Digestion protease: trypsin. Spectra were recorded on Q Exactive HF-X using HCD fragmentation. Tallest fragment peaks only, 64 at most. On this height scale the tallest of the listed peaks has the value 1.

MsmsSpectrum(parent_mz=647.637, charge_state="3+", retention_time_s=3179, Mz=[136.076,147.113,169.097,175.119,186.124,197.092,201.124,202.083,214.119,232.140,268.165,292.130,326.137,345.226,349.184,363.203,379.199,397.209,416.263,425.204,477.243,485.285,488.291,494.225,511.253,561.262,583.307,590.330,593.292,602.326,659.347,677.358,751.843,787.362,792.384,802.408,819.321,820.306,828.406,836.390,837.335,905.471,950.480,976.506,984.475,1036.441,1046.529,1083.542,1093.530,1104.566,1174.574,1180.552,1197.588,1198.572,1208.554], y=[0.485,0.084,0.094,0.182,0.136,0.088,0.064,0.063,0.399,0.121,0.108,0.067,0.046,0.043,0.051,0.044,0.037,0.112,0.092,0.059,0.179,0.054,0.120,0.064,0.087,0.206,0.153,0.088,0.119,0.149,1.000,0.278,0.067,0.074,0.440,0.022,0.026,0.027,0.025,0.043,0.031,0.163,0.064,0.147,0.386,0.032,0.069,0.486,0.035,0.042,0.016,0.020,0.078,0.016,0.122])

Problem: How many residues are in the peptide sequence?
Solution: It has 17 residues.

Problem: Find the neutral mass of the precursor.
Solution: Evaluating 3 × (m/z − 1.00728) gives 1939.889 Da.

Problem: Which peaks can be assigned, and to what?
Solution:
175.119 → y1
363.203 → y3
477.243 → y4
590.330 → y5
677.358 → y6
792.384 → y7
905.471 → y8
976.506 → y9
1104.566 → y10
202.083 → b2
837.335 → b7
1036.441 → b9
659.347 → y6-H2O
819.321 → b7-H2O
820.306 → b7-NH3
201.124 → int SL
292.130 → int YQ
136.076 → immonium Y

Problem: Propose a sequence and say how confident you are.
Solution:
1. NSENQTYQALDSLNTSR: 0.99

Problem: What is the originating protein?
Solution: DNA repair and recombination protein RAD54-like (Rad54l, P70270), residues 303 to 319.

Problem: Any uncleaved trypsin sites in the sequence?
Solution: Zero.

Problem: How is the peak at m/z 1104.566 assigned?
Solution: You are looking at y10 at m/z 1104.566, which corresponds to the last 10 residues (QALDSLNTSR), charge 1+.

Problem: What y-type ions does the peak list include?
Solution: y1, y3, y4, y5, y6, y7, y8, y9 and y10.